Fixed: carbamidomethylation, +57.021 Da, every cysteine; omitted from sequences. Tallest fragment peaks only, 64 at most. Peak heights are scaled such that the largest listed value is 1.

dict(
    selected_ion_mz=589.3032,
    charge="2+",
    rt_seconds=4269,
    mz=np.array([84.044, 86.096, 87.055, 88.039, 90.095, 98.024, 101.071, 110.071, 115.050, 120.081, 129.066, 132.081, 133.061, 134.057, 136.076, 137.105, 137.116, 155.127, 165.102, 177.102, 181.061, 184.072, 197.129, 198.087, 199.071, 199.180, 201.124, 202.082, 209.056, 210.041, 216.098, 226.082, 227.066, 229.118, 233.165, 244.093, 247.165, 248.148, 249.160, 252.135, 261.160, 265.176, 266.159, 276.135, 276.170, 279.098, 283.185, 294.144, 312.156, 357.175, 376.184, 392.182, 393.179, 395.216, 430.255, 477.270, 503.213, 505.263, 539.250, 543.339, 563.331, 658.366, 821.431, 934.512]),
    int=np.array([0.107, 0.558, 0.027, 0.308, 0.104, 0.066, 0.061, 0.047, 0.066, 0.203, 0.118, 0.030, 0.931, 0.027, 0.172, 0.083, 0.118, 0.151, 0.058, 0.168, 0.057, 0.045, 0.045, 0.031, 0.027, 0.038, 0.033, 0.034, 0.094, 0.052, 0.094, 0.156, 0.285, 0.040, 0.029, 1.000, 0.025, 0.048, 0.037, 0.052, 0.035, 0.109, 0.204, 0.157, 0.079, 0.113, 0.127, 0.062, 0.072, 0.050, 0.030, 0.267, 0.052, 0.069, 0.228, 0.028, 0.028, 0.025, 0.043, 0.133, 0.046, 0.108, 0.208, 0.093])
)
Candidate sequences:
- DQIYDIFQK(+8.01), 99%
Modified residues: a heavy SILAC label on K9
Theoretical neutral mass: 1176.5906 Da
Precursor mass error: +1.0 ppm
Cleavages seen: 7 of 8
Protein: Eukaryotic initiation factor 4A-I (EIF4A1, P60842)
Species: Homo sapiens
Neutral mass: 1176.592 Da
Assigned peaks: 84.044 -> imm. Q-NH3 | 86.096 -> imm. L/I | 88.039 -> a1 | 101.071 -> imm. Q | 120.081 -> imm. F | 136.076 -> imm. Y | 137.116 -> y1-H2O | 155.127 -> y1 | 201.124 -> internal DI-CO | 216.098 -> a2 | 226.082 -> b2-H2O | 227.066 -> b2-NH3 | 229.118 -> internal DI | 233.165 -> internal IF-CO | 244.093 -> b2 | 261.160 -> internal IF | 265.176 -> y2-H2O | 266.159 -> y2-NH3 | 276.135 -> internal FQ | 279.098 -> internal YD | 283.185 -> y2 | 357.175 -> b3 | 376.184 -> internal DIF | 392.182 -> internal IYD | 430.255 -> y3 | 503.213 -> b4-NH3 | 505.263 -> internal IYDI | 539.250 -> internal YDIF | 543.339 -> y4 | 658.366 -> y5 | 821.431 -> y6 | 934.512 -> y7

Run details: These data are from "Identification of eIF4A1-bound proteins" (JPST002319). This one is from Homo sapiens. Experimental condition: strain: HEK293; material: cells; extract: streptavidin pulldown; silac mix: light naive cells vs heavy SBP-tagged eIF4A1-expressing cells. Proteolysis: trypsin. Acquisition was done on Q Exactive.